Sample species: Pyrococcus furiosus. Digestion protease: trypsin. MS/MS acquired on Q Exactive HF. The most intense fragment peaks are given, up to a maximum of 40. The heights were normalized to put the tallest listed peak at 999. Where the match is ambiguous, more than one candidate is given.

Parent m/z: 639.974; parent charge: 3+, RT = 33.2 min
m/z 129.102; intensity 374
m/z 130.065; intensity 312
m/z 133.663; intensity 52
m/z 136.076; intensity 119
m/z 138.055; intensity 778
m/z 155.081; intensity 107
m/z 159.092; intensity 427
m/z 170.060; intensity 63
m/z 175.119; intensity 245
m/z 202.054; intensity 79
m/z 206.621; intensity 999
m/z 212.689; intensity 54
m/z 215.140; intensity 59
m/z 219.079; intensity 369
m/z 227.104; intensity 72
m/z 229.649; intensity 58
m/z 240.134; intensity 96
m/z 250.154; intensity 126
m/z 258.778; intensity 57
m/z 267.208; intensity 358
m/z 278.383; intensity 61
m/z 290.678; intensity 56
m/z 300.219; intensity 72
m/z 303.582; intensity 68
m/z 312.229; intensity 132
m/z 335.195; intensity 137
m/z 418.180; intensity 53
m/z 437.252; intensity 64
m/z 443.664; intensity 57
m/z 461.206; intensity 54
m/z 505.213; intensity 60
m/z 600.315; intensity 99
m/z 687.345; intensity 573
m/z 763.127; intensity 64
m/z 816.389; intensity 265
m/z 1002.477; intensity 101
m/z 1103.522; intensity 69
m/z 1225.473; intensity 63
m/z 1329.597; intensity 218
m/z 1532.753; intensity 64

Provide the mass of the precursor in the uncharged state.
1916.900 Da, from (m/z − 1.00728) × 3.

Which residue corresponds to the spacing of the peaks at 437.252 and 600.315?
A residue mass of 163.063, that of tyrosine (Y), matches the observed gap of 163.063.

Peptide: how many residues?
Its length is 15 residues.

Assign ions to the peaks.
175.119 (y1 +R); 437.252 (y3 +YV); 600.315 (y4 +Y); 687.345 (y5 +S); 816.389 (y6 +E); 1002.477 (y7 +W); 1103.522 (y8 +T); 1329.597 (y10 +PE); 219.079 (b2 +AM(+15.99)); 461.206 (b4 +IE); 155.081 (b2-CH4SO); 136.076 (imm(Y)); 159.092 (imm(W))

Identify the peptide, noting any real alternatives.
AM(+15.99)IEKPETWESYYVR
ID confidence: 99%
Close rivals: none

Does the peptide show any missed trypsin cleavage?
Zero.

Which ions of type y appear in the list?
y1, y3, y4, y5, y6, y7, y8 and y10.